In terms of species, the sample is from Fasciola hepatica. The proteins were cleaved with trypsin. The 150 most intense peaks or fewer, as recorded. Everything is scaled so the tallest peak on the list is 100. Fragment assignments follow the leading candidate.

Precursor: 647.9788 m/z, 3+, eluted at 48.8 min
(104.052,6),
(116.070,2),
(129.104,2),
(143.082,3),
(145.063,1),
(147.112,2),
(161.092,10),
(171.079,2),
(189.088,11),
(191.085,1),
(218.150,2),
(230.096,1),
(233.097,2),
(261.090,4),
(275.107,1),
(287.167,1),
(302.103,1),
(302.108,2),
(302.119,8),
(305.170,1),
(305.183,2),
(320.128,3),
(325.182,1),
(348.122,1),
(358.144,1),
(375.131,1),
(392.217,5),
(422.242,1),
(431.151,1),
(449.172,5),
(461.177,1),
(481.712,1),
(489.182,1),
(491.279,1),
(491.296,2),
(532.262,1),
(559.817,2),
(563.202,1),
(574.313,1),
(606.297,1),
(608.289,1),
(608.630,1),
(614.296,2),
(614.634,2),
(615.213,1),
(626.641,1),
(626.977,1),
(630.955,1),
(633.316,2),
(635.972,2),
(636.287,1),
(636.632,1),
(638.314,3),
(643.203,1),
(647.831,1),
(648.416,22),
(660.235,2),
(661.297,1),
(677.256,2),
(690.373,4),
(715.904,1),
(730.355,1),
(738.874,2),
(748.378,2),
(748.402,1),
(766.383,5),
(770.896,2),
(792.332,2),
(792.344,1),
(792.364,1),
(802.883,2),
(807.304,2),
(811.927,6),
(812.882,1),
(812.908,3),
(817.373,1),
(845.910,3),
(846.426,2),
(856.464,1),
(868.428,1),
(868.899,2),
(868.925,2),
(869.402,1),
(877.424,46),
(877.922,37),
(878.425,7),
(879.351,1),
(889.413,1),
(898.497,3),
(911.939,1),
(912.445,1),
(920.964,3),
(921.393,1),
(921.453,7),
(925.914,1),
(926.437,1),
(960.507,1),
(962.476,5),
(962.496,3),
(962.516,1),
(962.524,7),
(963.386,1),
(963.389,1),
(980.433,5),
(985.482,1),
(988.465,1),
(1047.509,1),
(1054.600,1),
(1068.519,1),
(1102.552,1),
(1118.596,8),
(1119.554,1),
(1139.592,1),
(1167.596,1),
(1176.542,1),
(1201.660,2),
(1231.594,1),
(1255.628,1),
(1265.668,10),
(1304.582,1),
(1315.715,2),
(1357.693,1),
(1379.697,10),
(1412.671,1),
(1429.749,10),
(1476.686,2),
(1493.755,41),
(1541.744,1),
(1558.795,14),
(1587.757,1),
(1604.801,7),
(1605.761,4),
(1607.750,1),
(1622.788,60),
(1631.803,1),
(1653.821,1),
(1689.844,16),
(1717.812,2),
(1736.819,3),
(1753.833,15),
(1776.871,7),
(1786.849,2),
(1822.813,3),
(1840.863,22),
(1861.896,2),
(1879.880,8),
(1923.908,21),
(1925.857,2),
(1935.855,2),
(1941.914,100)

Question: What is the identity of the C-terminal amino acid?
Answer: K, that is, lysine.

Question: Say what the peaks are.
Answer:
1941.914	precursor
1622.788	y14
877.424	y15++
1493.755	y13
877.922	y15++ isotope
1840.863	y16
1689.844	y15-CH4SO
1753.833	y15
1558.795	y14-CH4SO
189.088	b2
1265.668	y11
161.092	a2
1379.697	y12
1429.749	y13-CH4SO
1118.596	y10
302.119	b3-H2O
878.425	y15++ 2nd isotope
1776.871	y16-CH4SO
1604.801	y14-H2O
104.052	imm(M)
392.217	y4
980.433	b8
766.383	y7
449.172	b4
261.090	int ME
1605.761	y14-NH3
962.496	y9
638.314	y6
1736.819	y15-NH3
898.497	y9-CH4SO
320.128	b3
660.235	b6-NH3
305.183	y3
1315.715	y12-CH4SO
614.296	y16+++
1201.660	y11-CH4SO
868.925	y15-H2O++ isotope
807.304	b7-NH3
233.097	int ME-CO
748.378	y7-H2O
218.150	y2
677.256	b6
802.883	y14-H2O++
129.104	y1-H2O
738.874	y13-NH3++
614.634	y16+++ isotope
171.079	b2-H2O
147.112	y1
868.899	y15-NH3++
532.262	int NNFR
911.939	y16-H2O++
912.445	y16-H2O++ isotope
626.641	precursor-CH4SO+++
491.279	y5
626.977	precursor-CH4SO+++ isotope
287.167	y3-H2O
868.428	y15-H2O++
963.386	b8-NH3
1176.542	b10
348.122	int SME
431.151	b4-H2O
481.712	b8-H2O++
889.413	b16-H2O++
869.402	y15-NH3++ isotope
563.202	b5
1054.600	y10-CH4SO
1304.582	b11
375.131	int MEN

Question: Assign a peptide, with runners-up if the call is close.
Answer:
1. TSMENNFRPVQM[+15.9949]VSSAK (confidence 99%)